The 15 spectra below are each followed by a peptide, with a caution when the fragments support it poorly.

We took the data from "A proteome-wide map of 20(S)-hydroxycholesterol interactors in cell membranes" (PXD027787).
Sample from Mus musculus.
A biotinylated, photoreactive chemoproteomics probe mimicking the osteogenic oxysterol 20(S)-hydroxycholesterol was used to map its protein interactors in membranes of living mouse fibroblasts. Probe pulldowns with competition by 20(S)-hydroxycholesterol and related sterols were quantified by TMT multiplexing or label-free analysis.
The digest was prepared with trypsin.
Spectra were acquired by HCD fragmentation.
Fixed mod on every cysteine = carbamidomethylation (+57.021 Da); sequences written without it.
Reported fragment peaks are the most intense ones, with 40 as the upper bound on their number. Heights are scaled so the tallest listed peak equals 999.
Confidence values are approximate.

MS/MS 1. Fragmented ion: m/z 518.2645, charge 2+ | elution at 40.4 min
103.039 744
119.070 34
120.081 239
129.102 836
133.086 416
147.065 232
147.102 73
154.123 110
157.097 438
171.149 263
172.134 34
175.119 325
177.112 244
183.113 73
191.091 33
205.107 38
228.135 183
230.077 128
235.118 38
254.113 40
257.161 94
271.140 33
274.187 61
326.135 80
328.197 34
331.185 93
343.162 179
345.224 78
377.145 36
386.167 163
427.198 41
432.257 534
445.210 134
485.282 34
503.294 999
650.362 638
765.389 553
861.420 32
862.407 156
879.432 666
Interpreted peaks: 175.12 (y1); 274.19 (y2); 345.22 (y3); 432.26 (y4); 503.29 (y5); 650.36 (y6); 765.39 (y7); 879.43 (y8); 157.10 (b1); 271.14 (b2); 386.17 (b3); 257.16 (y2-NH3); 328.20 (y3-NH3); 485.28 (y5-H2O); 862.41 (y8-NH3); 254.11 (b2-NH3); 129.10 (a1); 230.08 (internal ND); 377.15 (internal NDF); 120.08 (Imm-F)
Likeliest peptide: [+43.0058]-LNDFASAVR (highly likely)
Precursor mass error: -0.1 ppm | Matched intensity: 66% | Backbone bonds with an ion: 8 of 8 | Species: Mus musculus | Order not shown by the fragments: none

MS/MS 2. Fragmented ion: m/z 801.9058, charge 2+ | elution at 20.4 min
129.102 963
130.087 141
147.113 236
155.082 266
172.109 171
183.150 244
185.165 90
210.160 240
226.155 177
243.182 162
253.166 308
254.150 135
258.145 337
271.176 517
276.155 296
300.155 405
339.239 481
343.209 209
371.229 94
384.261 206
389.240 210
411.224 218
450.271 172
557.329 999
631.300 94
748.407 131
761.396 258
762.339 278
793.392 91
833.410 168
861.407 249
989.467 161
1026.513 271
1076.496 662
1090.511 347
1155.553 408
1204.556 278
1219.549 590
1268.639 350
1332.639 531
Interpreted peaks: 147.11 (y1); 276.16 (y2); 389.24 (y3); 557.33 (y5); 833.41 (y7); 1090.51 (y9); 1219.55 (y10); 1332.64 (y11); 172.11 (b1); 271.18 (b2); 384.26 (b3); 129.10 (y1-H2O); 130.09 (y1-NH3); 258.15 (y2-H2O); 371.23 (y3-H2O); 1026.51 (y9-CH4SO); 1155.55 (y10-CH4SO); 1268.64 (y11-CH4SO); 253.17 (b2-H2O); 254.15 (b2-NH3); 243.18 (a2); 793.39 (precursor-NH3 2+); 411.22 (internal EPAL)
Likeliest peptide: [+43.0058]-KVIEEQM[+15.9949]EPALEK (highly likely)
Precursor mass error: -0.0 ppm | Matched intensity: 64% | Backbone bonds with an ion: 9 of 12 | Species: Mus musculus | Order not shown by the fragments: E5-Q6, M7-E8, P9-A10

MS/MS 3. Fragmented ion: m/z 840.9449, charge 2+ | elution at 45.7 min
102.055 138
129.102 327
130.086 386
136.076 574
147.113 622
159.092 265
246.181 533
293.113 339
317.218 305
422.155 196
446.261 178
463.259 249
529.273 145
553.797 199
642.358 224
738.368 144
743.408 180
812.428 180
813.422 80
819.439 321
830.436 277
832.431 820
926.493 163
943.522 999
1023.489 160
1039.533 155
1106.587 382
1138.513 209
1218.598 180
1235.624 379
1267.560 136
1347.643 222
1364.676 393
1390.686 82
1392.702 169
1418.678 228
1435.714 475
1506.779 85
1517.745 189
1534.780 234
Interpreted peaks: -
Likeliest peptide: no peptide assigned

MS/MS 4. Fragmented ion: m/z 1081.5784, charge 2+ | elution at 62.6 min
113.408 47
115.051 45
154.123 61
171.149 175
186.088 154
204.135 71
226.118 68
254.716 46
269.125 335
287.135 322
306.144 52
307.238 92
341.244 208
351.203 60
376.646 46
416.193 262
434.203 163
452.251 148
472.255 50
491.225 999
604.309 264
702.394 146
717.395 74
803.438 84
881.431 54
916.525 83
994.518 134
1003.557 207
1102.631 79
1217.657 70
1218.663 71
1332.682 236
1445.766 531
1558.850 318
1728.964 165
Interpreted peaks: 204.14 (y2); 351.20 (y3); 452.25 (y4); 702.39 (y6); 803.44 (y7); 916.53 (y8); 1003.56 (y9); 1102.63 (y10); 1217.66 (y11); 1332.68 (y12); 1445.77 (y13); 1558.85 (y14); 1728.96 (y16); 115.05 (b1); 186.09 (b2); 287.14 (b3); 434.20 (b4); 491.23 (b5); 604.31 (b6); 717.40 (b7); 269.13 (b3-H2O); 416.19 (b4-H2O); 306.14 (internal TFG); 1218.66 (y11 13C)
Likeliest peptide: [+43.0058]-AATFGLILDDVSLTHLTFGK (highly likely)
Precursor mass error: +0.2 ppm | Matched intensity: 83% | Backbone bonds with an ion: 17 of 19 | Order not shown by the fragments: H15-L16, G19-K20

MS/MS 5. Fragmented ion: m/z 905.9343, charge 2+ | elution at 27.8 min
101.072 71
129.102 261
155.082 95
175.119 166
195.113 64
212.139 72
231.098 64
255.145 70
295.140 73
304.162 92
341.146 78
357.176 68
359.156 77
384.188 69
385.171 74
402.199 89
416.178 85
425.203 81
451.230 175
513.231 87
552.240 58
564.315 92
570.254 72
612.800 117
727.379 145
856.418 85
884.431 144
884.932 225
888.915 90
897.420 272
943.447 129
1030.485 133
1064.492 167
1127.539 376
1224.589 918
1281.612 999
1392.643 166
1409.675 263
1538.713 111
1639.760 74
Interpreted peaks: 175.12 (y1); 304.16 (y2); 451.23 (y3); 564.32 (y4); 727.38 (y5); 856.42 (y6); 943.45 (y7); 1030.49 (y8); 1127.54 (y9); 1224.59 (y10); 612.80 (y10 2+); 1281.61 (y11); 1409.68 (y12); 1538.71 (y13); 1639.76 (y14); 402.20 (b3); 1392.64 (y12-NH3); 255.15 (b2-H2O); 384.19 (b3-H2O); 385.17 (b3-NH3); 513.23 (b4-NH3); 570.25 (b5-NH3); 897.42 (precursor-NH3 2+); 155.08 (internal GP); 195.11 (internal PP); 231.10 (internal TE); 341.15 (internal TEQ-H2O); 359.16 (internal TEQ); 416.18 (internal TEQG); 101.07 (Imm-Q)
Likeliest peptide: [+43.0058]-KTEQGPPSSEYIFER (highly likely)
Precursor mass error: +0.4 ppm | Matched intensity: 81% | Backbone bonds with an ion: 14 of 14 | Species: Mus musculus | Order not shown by the fragments: none

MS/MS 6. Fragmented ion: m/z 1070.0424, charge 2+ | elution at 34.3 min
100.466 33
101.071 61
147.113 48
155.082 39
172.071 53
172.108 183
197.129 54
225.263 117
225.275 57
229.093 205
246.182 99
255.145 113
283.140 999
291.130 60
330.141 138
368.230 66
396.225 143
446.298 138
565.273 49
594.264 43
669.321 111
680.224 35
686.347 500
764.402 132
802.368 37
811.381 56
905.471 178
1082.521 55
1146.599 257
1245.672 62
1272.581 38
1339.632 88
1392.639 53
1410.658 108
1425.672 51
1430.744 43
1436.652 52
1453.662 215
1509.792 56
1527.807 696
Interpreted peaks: 147.11 (y1); 246.18 (y2); 446.30 (y4); 1146.60 (y10); 1245.67 (y11); 1430.74 (y13); 1527.81 (y14); 764.40 (y14 2+); 905.47 (y17 2+); 172.07 (b2); 229.09 (b3); 330.14 (b4); 1509.79 (y14-H2O); 594.26 (b7-H2O); 283.14 (internal PGQ); 565.27 (internal PGQPGQ); 101.07 (Imm-Q)
Likeliest peptide: [+43.0058]-GAGTPGQPGQVSQQELDTVVK (highly likely)
Precursor mass error: +4.6 ppm | Matched intensity: 59% | Backbone bonds with an ion: 10 of 20 | Species: Mus musculus | Order not shown by the fragments: G1-A2, P5-Q7, G9-Q10, S12-D17, T18-V19

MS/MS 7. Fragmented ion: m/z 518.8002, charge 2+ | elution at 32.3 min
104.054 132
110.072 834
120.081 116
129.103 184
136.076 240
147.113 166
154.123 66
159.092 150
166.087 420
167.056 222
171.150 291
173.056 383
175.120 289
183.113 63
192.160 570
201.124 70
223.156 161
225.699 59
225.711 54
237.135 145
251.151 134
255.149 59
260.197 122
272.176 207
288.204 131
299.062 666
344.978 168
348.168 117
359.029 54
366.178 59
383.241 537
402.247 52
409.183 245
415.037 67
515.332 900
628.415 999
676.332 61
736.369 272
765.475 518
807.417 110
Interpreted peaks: 175.12 (y1); 288.20 (y2); 402.25 (y3); 515.33 (y4); 628.42 (y5); 765.48 (y6); 383.24 (y6 2+); 173.06 (b1); 409.18 (b3); 223.16 (internal HI-CO); 237.14 (internal VH); 251.15 (internal HI); 110.07 (Imm-H)
Likeliest peptide: [+43.0058]-EVHILNLR (highly likely)
Precursor mass error: +3.2 ppm | Matched intensity: 53% | Backbone bonds with an ion: 7 of 7 | Species: Mus musculus | Order not shown by the fragments: none

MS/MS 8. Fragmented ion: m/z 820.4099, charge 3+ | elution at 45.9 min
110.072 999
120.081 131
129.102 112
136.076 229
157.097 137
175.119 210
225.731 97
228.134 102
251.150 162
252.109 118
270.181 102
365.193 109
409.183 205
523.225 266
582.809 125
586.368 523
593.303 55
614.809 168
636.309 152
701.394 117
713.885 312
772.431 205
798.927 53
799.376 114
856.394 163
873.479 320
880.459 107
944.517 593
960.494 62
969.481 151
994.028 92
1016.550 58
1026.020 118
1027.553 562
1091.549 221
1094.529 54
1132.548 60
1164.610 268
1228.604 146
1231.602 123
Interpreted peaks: 175.12 (y1); 586.37 (y5); 701.39 (y6); 772.43 (y7); 873.48 (y8); 944.52 (y9); 1091.55 (y10); 1228.60 (y11); 614.81 (y11 2+); 1026.02 (y18 2+); 409.18 (b3); 523.23 (b4); 636.31 (b5); 799.38 (b6); 856.39 (b7); 969.48 (b8); 1132.55 (b9); 1231.60 (b10); 1027.55 (y10-CH4SO); 1164.61 (y11-CH4SO); 582.81 (y11-CH4SO 2+); 960.49 (y17-NH3 2+); 994.03 (y18-CH4SO 2+); 228.13 (internal NI); 251.15 (internal IH); 252.11 (internal HN); 365.19 (internal IHN); 110.07 (Imm-H); 136.08 (Imm-Y)
Likeliest peptide: [+43.0058]-DIHNIYGLYVHM[+15.9949]ATADGLIQR (about even)

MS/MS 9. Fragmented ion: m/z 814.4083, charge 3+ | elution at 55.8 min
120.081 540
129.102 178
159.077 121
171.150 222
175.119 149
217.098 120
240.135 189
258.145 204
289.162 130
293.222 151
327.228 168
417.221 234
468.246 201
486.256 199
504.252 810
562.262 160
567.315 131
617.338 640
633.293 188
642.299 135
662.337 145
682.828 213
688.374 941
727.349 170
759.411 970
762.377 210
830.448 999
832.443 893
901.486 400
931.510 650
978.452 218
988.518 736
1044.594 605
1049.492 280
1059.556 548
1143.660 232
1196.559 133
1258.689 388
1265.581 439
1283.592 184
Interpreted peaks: 175.12 (y1); 289.16 (y2); 417.22 (y3); 504.25 (y4); 617.34 (y5); 688.37 (y6); 759.41 (y7); 830.45 (y8); 901.49 (y9); 988.52 (y10); 1059.56 (y11); 562.26 (b4); 762.38 (b6); 978.45 (b8); 1049.49 (b9); 1196.56 (b10); 1283.59 (b11); 642.30 (b11 2+); 727.35 (b13 2+); 1265.58 (b11-H2O); 633.29 (b11-H2O 2+); 682.83 (b12-H2O 2+); 159.08 (internal AS); 240.14 (internal SVA-H2O); 258.15 (internal SVA); 120.08 (Imm-F)
Likeliest peptide: [+43.0058]-KNFESLSEAFSVASAAAALSQNR (less likely)

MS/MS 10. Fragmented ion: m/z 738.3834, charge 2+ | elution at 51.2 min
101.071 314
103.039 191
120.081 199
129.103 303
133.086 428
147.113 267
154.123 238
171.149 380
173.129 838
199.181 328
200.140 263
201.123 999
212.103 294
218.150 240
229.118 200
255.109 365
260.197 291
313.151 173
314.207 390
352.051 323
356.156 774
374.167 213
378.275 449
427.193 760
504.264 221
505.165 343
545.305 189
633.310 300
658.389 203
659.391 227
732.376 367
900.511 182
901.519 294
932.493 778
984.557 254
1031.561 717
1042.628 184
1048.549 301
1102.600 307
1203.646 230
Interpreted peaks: 147.11 (y1); 260.20 (y2); 504.26 (y4); 633.31 (y5); 732.38 (y6); 932.49 (y8); 1031.56 (y9); 1102.60 (y10); 1203.65 (y11); 374.17 (b3); 129.10 (y1-H2O); 255.11 (b2-H2O); 356.16 (b3-H2O); 427.19 (b4-H2O); 101.07 (Imm-Q)
Likeliest peptide: [+43.0058]-TQTAVSIVEEDLK (highly likely)
Precursor mass error: +0.5 ppm | Matched intensity: 43% | Backbone bonds with an ion: 9 of 12 | Species: Mus musculus | Order not shown by the fragments: T1-Q2, S6-I7, E10-D11

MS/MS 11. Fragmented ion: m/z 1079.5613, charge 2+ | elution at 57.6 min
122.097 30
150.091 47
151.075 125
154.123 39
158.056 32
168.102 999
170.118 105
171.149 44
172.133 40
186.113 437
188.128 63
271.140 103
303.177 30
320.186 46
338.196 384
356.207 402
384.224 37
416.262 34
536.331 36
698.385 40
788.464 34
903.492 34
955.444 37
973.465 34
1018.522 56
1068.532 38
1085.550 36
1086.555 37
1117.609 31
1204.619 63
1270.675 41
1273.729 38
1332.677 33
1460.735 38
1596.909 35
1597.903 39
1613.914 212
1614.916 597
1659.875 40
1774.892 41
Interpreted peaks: 303.18 (y2); 416.26 (y3); 788.46 (y7); 903.49 (y8); 1018.52 (y9); 1204.62 (y11); 1332.68 (y12); 1460.74 (y13); 1774.89 (y16); 158.06 (b1); 271.14 (b2); 384.22 (b3); 698.39 (b6)
Likeliest peptide: [+43.0058]-NLISNLQQSVDDTSLAIQR (about even)

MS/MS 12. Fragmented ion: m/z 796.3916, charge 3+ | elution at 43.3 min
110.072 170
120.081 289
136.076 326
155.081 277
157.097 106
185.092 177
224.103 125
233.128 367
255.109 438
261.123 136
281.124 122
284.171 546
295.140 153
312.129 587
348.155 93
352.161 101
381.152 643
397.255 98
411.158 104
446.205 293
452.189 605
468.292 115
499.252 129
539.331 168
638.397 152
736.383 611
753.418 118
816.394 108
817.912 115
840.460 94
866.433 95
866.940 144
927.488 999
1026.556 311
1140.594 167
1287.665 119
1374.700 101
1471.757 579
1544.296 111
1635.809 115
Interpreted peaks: 284.17 (y2); 397.26 (y3); 468.29 (y4); 539.33 (y5); 638.40 (y6); 753.42 (y7); 840.46 (y8); 927.49 (y9); 1026.56 (y10); 1140.59 (y11); 1287.67 (y12); 1374.70 (y13); 1471.76 (y14); 736.38 (y14 2+); 817.91 (y15 2+); 866.43 (y16 2+); 255.11 (b3); 312.13 (b4); 381.15 (b5-H2O); 452.19 (b6-H2O); 155.08 (internal GP); 157.10 (internal SP-CO); 185.09 (internal SP); 233.13 (internal PY-CO); 261.12 (internal PY); 348.16 (internal SPY); 446.21 (internal PSFN); 499.25 (internal PGSAVS); 110.07 (Imm-H); 120.08 (Imm-F); 136.08 (Imm-Y); 866.94 (y16 2+ 13C)
Likeliest peptide: [+43.0058]-GGPGSAVSPYPSFNVSSDVAALHK (highly likely)
Precursor mass error: -1.0 ppm | Matched intensity: 91% | Backbone bonds with an ion: 17 of 23 | Species: Mus musculus | Order not shown by the fragments: G1-P3, S5-S8, H23-K24

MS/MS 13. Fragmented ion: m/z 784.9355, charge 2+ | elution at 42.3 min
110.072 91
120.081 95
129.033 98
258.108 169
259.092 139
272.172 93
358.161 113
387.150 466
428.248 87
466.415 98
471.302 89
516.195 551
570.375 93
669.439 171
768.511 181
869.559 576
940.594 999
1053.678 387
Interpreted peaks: 272.17 (y2); 471.30 (y4); 570.38 (y5); 669.44 (y6); 768.51 (y7); 869.56 (y8); 940.59 (y9); 1053.68 (y10); 258.11 (b2); 387.15 (b3); 516.20 (b4); 259.09 (internal EE); 358.16 (internal VEE)
Likeliest peptide: [+43.0058]-DVEEIATVVVAKPR (highly likely)
Precursor mass error: -0.3 ppm | Matched intensity: 90% | Backbone bonds with an ion: 10 of 13 | Species: Mus musculus | Order not shown by the fragments: D1-V2, A11-K12, P13-R14

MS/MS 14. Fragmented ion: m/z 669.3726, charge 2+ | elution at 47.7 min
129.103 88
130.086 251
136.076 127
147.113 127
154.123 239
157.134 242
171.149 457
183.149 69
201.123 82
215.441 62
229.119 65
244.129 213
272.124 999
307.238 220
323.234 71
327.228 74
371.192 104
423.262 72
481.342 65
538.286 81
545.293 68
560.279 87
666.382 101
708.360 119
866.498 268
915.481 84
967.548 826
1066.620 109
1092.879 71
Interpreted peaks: 147.11 (y1); 423.26 (y3); 538.29 (y4); 666.38 (y5); 866.50 (y7); 967.55 (y8); 1066.62 (y9); 272.12 (b2); 371.19 (b3); 915.48 (b8); 129.10 (y1-H2O); 130.09 (y1-NH3); 244.13 (a2); 201.12 (internal VT); 136.08 (Imm-Y)
Likeliest peptide: [+43.0058]-DLVTSLKDYIK (more likely than not)

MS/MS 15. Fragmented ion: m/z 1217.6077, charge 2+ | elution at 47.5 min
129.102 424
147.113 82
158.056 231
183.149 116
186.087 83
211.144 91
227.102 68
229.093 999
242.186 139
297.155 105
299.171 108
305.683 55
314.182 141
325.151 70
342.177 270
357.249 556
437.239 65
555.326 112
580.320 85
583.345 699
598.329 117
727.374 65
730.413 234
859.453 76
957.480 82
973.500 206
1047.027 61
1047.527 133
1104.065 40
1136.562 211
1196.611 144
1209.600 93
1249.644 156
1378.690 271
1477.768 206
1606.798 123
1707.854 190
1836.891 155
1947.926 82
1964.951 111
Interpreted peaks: 147.11 (y1); 357.25 (y3); 583.35 (y5); 730.41 (y6); 859.45 (y7); 973.50 (y8); 1136.56 (y9); 1249.64 (y10); 1378.69 (y11); 1477.77 (y12); 1606.80 (y13); 1707.85 (y14); 1836.89 (y15); 1964.95 (y16); 1047.03 (y17 2+); 158.06 (b1); 229.09 (b2); 342.18 (b3); 598.33 (b5); 727.37 (b6); 129.10 (y1-H2O); 242.19 (y2-H2O); 1947.93 (y16-NH3); 325.15 (b3-NH3); 580.32 (b5-H2O); 314.18 (a3); 183.15 (internal PI-CO); 211.14 (internal PI); 227.10 (internal PE); 437.24 (internal PEPI); 1047.53 (y17 2+ 13C)
Likeliest peptide: [+43.0058]-NALKQETEVELYNEFPEPIK (highly likely)
Precursor mass error: -2.3 ppm | Matched intensity: 89% | Backbone bonds with an ion: 17 of 19 | Species: Mus musculus | Order not shown by the fragments: P16-E17, P18-I19